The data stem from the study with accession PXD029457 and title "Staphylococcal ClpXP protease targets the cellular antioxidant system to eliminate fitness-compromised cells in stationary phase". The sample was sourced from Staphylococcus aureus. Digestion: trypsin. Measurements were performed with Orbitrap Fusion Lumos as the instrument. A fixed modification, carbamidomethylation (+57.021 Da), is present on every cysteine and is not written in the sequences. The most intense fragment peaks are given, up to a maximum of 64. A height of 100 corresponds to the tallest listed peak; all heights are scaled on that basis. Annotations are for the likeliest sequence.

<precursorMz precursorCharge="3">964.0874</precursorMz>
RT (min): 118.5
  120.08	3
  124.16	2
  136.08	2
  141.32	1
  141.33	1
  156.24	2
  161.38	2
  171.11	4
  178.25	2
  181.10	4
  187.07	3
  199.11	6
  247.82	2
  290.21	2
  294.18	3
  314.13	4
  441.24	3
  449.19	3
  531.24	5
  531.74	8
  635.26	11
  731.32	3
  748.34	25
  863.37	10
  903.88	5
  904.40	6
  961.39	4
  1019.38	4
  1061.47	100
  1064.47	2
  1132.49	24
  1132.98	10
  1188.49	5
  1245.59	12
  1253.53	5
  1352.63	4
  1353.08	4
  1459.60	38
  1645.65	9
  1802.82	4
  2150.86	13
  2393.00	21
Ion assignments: y3 = 449.19, y5 = 635.26, y6 = 748.34, y7 = 863.37, y9 = 1061.47, y9^2+ = 531.24, y10 = 1132.49, y11 = 1245.59, y16^2+ = 903.88, y17^2+ = 961.39, y19 = 2150.86, y21 = 2393.00, y22^2+ = 1253.53, b2 = 187.07, b15 = 1645.65, y6-17 = 731.32, y21-17^2+ = 1188.49, int LG = 171.11, int PT-18 = 181.10, int PT = 199.11, int PTD = 314.13, imm. F = 120.08, imm. Y = 136.08
Candidate sequences:
1. GEPTLELNDDGGYFDLAPTDLGENCR, carrying a sodium ion in place of a proton (+21.982 Da) at an undetermined site, 0.90
Measured neutral mass: 2889.240 Da